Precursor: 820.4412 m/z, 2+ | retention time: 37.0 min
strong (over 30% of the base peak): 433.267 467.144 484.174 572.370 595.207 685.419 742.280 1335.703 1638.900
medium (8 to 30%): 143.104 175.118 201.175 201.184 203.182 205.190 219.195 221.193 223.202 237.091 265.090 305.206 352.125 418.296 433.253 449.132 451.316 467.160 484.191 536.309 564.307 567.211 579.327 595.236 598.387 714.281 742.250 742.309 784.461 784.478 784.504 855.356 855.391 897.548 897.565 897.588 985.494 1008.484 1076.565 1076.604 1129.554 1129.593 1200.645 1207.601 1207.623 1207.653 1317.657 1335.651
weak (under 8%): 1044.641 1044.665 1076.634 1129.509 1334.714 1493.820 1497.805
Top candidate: (itraq8)-QMPATIDSVFAR
Posterior probability: 0.90
Modifications: an iTRAQ 8-plex tag on the N-terminus | Precursor mass error: -1.7 ppm | Cleavages seen: 4 of 11 | Protein match: SH3 domain-containing protein (NEBL, A0ABI7Y4Q7) | Species: Felis catus | Observed mass: 1638.868 Da
Assignments: 433.267 b(1); 1076.565 y(10); 579.327 y(5); 175.118 y(1); 1207.623 y(11); 564.307 b(2); 536.309 a(2)

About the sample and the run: Taxonomy: Felis catus. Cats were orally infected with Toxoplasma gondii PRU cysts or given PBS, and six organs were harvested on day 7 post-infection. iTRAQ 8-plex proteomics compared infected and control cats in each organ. Conditions of this sample: time: 7 days post-infection. Proteins were cut into peptides with trypsin. These spectra were measured on TripleTOF 5600.